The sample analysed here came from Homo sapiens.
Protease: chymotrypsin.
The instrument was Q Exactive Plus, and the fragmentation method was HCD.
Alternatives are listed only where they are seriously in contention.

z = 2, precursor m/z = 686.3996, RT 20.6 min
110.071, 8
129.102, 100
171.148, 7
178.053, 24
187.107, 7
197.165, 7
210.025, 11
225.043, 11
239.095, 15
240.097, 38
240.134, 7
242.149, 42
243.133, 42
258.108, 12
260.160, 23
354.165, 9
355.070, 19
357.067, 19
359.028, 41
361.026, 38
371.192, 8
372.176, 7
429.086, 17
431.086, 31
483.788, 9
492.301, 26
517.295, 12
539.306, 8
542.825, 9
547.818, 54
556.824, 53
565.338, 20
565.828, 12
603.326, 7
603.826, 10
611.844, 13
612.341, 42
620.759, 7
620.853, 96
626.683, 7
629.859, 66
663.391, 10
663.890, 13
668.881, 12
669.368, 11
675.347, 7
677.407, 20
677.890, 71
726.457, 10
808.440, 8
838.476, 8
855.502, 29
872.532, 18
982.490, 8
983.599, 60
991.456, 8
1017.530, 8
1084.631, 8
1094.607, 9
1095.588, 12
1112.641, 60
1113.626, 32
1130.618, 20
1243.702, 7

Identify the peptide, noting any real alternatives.
KIIRTNEKEQL
ID confidence: confident, 99%

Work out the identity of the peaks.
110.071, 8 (none)
129.102, 100 (none)
171.148, 7 (none)
178.053, 24 (none)
187.107, 7 (none)
197.165, 7 (none)
210.025, 11 (none)
225.043, 11 (none)
239.095, 15 (none)
240.097, 38 (internal EQ-H2O)
240.134, 7 (none)
242.149, 42 (y2-H2O)
243.133, 42 (y2-NH3)
258.108, 12 (internal EQ)
260.160, 23 (y2)
354.165, 9 (none)
355.070, 19 (none)
357.067, 19 (none)
359.028, 41 (none)
361.026, 38 (none)
371.192, 8 (y3-H2O)
372.176, 7 (y3-NH3)
429.086, 17 (none)
431.086, 31 (none)
483.788, 9 (b8-NH3²⁺)
492.301, 26 (b8²⁺)
517.295, 12 (y4)
539.306, 8 (none)
542.825, 9 (none)
547.818, 54 (b9-H2O²⁺)
556.824, 53 (b9²⁺)
565.338, 20 (none)
565.828, 12 (none)
603.326, 7 (none)
603.826, 10 (none)
611.844, 13 (b10-H2O²⁺)
612.341, 42 (b10-NH3²⁺)
620.759, 7 (none)
620.853, 96 (b10²⁺)
626.683, 7 (none)
629.859, 66 (none)
663.391, 10 (none)
663.890, 13 (none)
668.881, 12 (none)
669.368, 11 (none)
675.347, 7 (none)
677.407, 20 (none)
677.890, 71 (prec-NH3²⁺)
726.457, 10 (b6)
808.440, 8 (none)
838.476, 8 (b7-NH3)
855.502, 29 (b7)
872.532, 18 (none)
982.490, 8 (none)
983.599, 60 (b8)
991.456, 8 (none)
1017.530, 8 (y8)
1084.631, 8 (none)
1094.607, 9 (none)
1095.588, 12 (none)
1112.641, 60 (b9)
1113.626, 32 (none)
1130.618, 20 (y9)
1243.702, 7 (y10)

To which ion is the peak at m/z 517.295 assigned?
m/z: 517.295 | Ion: y4 | Description: the last 4 residues (KEQL), charge 1+

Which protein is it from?
Alpha-internexin (INA, Q16352), residues 88 to 98.